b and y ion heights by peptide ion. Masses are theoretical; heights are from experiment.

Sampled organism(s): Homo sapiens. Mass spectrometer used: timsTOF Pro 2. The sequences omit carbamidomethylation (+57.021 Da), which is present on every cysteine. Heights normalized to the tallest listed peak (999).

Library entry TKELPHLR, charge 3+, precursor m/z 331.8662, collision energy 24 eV
288.203/458 (y2)
425.262/656 (y3)
522.315/635 (y4)
635.399/999 (y5)
764.441/593 (y6)

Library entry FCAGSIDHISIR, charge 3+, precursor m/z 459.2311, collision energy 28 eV
288.203/252 (y2)
313.193/487 (y5++)
370.706/278 (y6++)
375.235/235 (y3)
488.319/374 (y4)
499.275/999 (y9++)
534.793/226 (y10++)
625.378/200 (y5)
740.405/200 (y6)
853.489/434 (y7)
997.543/339 (y9)
1068.580/417 (y10)

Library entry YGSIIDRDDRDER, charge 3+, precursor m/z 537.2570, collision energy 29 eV
304.162/749 (y2)
308.124/820 (b3)
345.662/981 (y5++)
419.188/785 (y3)
481.226/696 (y7++)
538.739/963 (y8++)
595.281/392 (y9++)
596.291/999 (b10++)
653.805/553 (b11++)
690.317/214 (y5)
695.339/678 (y11++)
718.326/196 (b12++)
723.850/714 (y12++)
920.447/446 (b8)
1035.474/196 (b9)

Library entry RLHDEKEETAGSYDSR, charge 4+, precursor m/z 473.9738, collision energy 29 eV
262.151/895 (y2)
314.140/122 (y5++)
377.178/999 (y3)
390.212/217 (b6++)
493.215/104 (y9++)
519.254/688 (b8++)
522.278/952 (b4)
540.241/104 (y4)
627.273/500 (y5)
651.321/245 (b5)
684.295/405 (y6)
755.332/339 (y7)
779.416/509 (b6)

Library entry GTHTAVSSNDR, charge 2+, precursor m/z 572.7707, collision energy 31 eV
397.183/166 (b4)
468.220/375 (b5)
491.221/486 (y4)
567.289/153 (b6)
578.253/319 (y5)
654.321/999 (b7)
677.321/652 (y6)
748.358/569 (y7)
849.406/513 (y8)
986.465/153 (y9)

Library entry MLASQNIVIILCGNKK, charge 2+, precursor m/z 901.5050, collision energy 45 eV
245.132/276 (b2)
316.169/542 (b3)
389.251/114 (y3)
446.272/257 (y4)
531.260/209 (b5)
606.303/200 (y5)
645.302/190 (b6)
719.387/989 (y6)
758.387/105 (b7)
832.471/999 (y7)
945.555/704 (y8)
970.539/105 (b9)
1044.623/352 (y9)
1271.750/485 (y11)
1399.809/257 (y12)
1486.841/200 (y13)

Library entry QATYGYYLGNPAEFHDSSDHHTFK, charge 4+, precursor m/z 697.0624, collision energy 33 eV
294.181/356 (y2)
464.214/137 (b4)
521.235/588 (b5)
532.288/780 (y4)
605.765/835 (y10++)
669.347/383 (y5)
679.300/397 (y11++)
684.299/794 (b6)
743.821/424 (y12++)
827.866/575 (y14++)
871.406/137 (y7)
884.887/575 (y15++)
913.398/985 (y16++)
914.402/164 (b16++)
958.438/150 (y8)
960.446/137 (b8)
1001.434/178 (b18++)
1017.468/547 (b9)
1051.472/315 (y18++)
1073.465/766 (y9)
1131.510/630 (b10)
1161.514/999 (y20++)
1210.524/383 (y10)
1357.592/137 (y11)

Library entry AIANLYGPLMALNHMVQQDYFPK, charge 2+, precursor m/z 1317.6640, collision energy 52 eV
391.234/689 (y3)
483.293/999 (b5)
554.297/568 (y4)
669.324/586 (y5)
913.514/224 (b9)
1044.555/396 (b10)
1292.609/448 (y10)